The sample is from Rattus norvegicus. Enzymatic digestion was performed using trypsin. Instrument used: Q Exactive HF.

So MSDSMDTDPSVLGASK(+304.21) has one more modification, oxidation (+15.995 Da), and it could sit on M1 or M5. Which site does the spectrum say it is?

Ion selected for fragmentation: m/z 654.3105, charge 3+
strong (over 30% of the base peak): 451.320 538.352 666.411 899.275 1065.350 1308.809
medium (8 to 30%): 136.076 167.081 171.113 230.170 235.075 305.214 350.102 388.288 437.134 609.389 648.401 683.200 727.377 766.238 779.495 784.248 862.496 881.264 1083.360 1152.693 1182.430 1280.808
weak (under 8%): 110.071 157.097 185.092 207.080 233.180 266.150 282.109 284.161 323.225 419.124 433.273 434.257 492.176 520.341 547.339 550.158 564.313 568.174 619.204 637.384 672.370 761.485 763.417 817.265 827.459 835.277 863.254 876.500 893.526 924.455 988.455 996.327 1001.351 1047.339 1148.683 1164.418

The fragment evidence, b2 at 235.075, b3 at 350.102 and b4 at 437.134, agrees with M1 but not with M5. The residue carrying it is M1: M(+15.99)SDSMDTDPSVLGASK(+304.21).

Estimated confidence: 99%
Explained peaks: int(PS-CO) at 157.097, int(PS-H2O) at 167.081, int(LG) at 171.113, int(PS) at 185.092, a2 at 207.080, b2 at 235.075, int(PSV-H2O) at 266.150, int(PSV) at 284.161, whole tag at 305.214, b3 at 350.102, b4-H2O at 419.124, b4 at 437.134, y1 at 451.320, y2-H2O at 520.341, y2 at 538.352, b5-H2O at 550.158, b5 at 568.174, y3 at 609.389, b6-CH4SO at 619.204, y4-H2O at 648.401, y4 at 666.411, b6 at 683.200, y5-H2O at 761.485, b7-H2O at 766.238, y5 at 779.495, b7 at 784.248, b8-CH4SO at 835.277, b8-H2O at 881.264, b8 at 899.275, b9 at 996.327, b10-H2O at 1065.350, b10 at 1083.360, b11-H2O at 1164.418, b11 at 1182.430